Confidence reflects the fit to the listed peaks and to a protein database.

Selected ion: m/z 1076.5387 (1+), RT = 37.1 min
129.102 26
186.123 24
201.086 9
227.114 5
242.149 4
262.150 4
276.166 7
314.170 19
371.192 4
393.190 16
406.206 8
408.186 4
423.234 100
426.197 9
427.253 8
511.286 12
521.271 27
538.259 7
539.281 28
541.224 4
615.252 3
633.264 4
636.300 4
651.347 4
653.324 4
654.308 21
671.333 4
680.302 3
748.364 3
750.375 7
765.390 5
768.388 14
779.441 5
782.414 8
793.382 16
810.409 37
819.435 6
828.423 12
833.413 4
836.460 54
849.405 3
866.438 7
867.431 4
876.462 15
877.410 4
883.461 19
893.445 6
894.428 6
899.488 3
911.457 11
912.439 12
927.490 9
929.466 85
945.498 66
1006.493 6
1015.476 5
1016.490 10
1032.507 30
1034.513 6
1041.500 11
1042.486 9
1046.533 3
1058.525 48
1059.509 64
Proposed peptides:
1. (pyro)-QEGKLDRTF, 0.99
Chemical formula: C47H73N13O16
Mass error: +1.5 ppm
Backbone bonds with an ion: 7 of 8
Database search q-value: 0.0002
Source protein: NADH dehydrogenase [ubiquinone] 1 beta subcomplex subunit 4 (NDUFB4, O95168)
Observed mass: 1075.531 Da
Fragment annotation: 423.234 -> y3+; 1059.509 -> precursor-NH3+; 836.460 -> y7+; 1058.525 -> precursor-H2O+; 810.409 -> b7+; 539.281 -> b5+; 521.271 -> b5-H2O+; 186.123 -> int(GK); 654.308 -> b6+; 883.461 -> a8+; 793.382 -> b7-NH3+; 511.286 -> a5+; 911.457 -> b8+; 426.197 -> b4+; 782.414 -> a7+; 538.259 -> y4+; 894.428 -> b8-NH3+; 893.445 -> b8-H2O+; 819.435 -> y7-NH3+; 779.441 -> y6+; 651.347 -> y5+; 636.300 -> b6-H2O+; 408.186 -> b4-H2O+

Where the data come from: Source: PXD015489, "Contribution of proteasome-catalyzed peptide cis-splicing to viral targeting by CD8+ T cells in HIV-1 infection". Species sampled: Homo sapiens. Digestion protocol: none (no protease). Recorded on Orbitrap Fusion Lumos.